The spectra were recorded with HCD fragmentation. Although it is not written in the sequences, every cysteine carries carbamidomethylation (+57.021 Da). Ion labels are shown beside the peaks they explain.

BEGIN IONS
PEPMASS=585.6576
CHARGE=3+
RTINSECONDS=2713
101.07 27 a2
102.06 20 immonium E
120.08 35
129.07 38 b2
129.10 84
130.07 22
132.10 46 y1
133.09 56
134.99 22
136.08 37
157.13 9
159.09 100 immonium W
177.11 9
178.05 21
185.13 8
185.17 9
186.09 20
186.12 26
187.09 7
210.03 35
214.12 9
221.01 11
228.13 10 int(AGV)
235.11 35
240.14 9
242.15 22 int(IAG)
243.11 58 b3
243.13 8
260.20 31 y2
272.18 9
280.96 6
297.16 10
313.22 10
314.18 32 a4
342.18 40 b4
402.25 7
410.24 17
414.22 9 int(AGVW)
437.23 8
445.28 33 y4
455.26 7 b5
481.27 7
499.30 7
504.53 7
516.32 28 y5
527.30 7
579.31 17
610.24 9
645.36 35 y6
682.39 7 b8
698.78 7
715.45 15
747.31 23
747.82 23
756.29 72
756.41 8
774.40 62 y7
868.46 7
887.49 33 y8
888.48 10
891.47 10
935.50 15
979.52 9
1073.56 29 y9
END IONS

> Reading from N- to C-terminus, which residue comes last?
It is leucine or isoleucine (L/I).

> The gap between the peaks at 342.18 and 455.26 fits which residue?
Subtraction gives 113.08, which matches the residue mass of leucine or isoleucine (L/I) (113.08).

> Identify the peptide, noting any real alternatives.
* GANVIAGVWLEEAGQKL, probability 99%

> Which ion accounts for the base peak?
At m/z 159.09 the ion is immonium W, which denotes the immonium ion of tryptophan.

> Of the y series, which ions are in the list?
y1, y2, y4, y5, y6, y7, y8 and y9.

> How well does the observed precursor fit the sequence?
The calculated m/z comes out at 585.6527, for an error of +8.4 ppm.